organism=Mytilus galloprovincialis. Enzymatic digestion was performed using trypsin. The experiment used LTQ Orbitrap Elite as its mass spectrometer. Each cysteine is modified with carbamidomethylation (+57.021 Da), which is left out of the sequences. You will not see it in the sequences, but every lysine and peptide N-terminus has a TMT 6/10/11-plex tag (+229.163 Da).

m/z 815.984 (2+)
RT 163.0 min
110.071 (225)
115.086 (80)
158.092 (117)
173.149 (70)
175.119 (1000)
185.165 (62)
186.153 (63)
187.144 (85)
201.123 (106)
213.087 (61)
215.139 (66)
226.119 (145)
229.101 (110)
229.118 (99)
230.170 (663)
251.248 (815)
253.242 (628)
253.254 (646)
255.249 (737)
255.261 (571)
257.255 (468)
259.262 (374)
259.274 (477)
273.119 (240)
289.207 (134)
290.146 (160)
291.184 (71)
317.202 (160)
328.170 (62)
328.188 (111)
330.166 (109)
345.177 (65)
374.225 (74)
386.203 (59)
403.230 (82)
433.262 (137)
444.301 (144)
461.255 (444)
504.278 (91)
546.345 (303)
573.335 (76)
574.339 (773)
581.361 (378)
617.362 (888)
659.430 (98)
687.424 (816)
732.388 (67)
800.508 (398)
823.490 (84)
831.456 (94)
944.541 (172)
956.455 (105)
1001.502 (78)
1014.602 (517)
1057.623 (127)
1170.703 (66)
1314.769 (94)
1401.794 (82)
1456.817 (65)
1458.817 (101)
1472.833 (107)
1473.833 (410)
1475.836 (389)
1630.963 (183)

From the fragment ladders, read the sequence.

In neutral form, the 2+ precursor at m/z 815.984 has a mass of 1629.953 Da.

We read the y series from the C-terminus, starting from water plus a proton (19.018):
y1 175.119: +156.101 = R
y2 290.146: +115.027 = D
y3 403.230: +113.084 = L/I
y4 504.278: +101.048 = T
y5 617.362: +113.084 = L/I
y6 732.388: +115.026 = D
y7 831.456: +99.068 = V
y8 944.541: +113.085 = L/I
y9 1057.623: +113.082 = L/I
y10 1170.703: +113.080 = L/I
y12 1314.769: +144.066 = a gap, perhaps G + S
Going from the last y ion to the whole peptide (MH+): 316.19 = S with the terminal +229.16

b-ion ladder, read starting at the N-terminus, from a single proton (1.007):
b1 317.202: +316.195 = S with the terminal +229.16
b2 374.225: +57.023 = G
b3 461.255: +87.030 = S
b4 574.339: +113.084 = L/I
b5 687.424: +113.085 = L/I
b6 800.508: +113.084 = L/I
b8 1014.602: +214.094 = a gap, perhaps D + V

Match: SGSLILVDITLDR, calculated mass 1629.950 Da. The mass differences alone cannot distinguish L from I.

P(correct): 99%
Fragment annotation: y(1)-17 at 158.092, y(1) at 175.119, IT-28 internal at 187.144, SL internal at 201.123, IT internal at 215.139, DI internal at 229.118, whole tag at 230.170, y(2)-17 at 273.119, a(1) at 289.207, y(2) at 290.146, b(1) at 317.202, LVD internal at 328.188, DIT internal at 330.166, b(2) at 374.225, y(3)-17 at 386.203, y(3) at 403.230, a(3) at 433.262, b(3) at 461.255, y(4) at 504.278, a(4) at 546.345, b(4) at 574.339, y(5) at 617.362, a(5) at 659.430, b(5) at 687.424, y(6) at 732.388, b(6) at 800.508, y(7) at 831.456, y(8) at 944.541, b(8) at 1014.602, y(9) at 1057.623, y(10) at 1170.703, y(12) at 1314.769, precursor at 1630.963